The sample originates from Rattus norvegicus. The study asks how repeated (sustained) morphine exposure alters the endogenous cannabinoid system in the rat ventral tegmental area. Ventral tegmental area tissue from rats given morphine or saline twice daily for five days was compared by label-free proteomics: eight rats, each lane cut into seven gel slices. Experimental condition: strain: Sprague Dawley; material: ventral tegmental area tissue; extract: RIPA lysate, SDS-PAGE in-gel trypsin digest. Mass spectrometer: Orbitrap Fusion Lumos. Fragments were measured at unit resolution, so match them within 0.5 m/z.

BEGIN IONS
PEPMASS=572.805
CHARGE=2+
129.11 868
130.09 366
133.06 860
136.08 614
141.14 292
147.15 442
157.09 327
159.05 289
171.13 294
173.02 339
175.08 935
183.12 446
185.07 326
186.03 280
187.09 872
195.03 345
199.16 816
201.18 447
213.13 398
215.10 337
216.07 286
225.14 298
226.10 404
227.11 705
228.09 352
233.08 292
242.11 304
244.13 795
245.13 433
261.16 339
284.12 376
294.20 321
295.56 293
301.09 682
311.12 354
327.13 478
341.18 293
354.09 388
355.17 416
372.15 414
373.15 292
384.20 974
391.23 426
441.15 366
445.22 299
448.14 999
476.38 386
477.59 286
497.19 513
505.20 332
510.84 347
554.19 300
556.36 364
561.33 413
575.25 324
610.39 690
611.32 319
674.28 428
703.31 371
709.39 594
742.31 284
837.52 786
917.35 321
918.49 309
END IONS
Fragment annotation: 147.15 (y1), 294.20 (y2), 391.23 (y3), 448.14 (y4), 561.33 (y5), 674.28 (y6), 244.13 (b2), 301.09 (b3), 372.15 (b4), 129.11 (y1-H2O), 226.10 (b2-H2O), 227.11 (b2-NH3), 284.12 (b3-NH3), 355.17 (b4-NH3)
Candidate peptides:
1. DQGAVLLGPM[+15.9949]K	0.99
Modifications: oxidation on M10 | Monoisotopic mass: 1143.5958 Da | Intensity explained: 27% | Protein: Microtubule-associated protein 6 (Map6, Q63560) | Position in protein: 690-700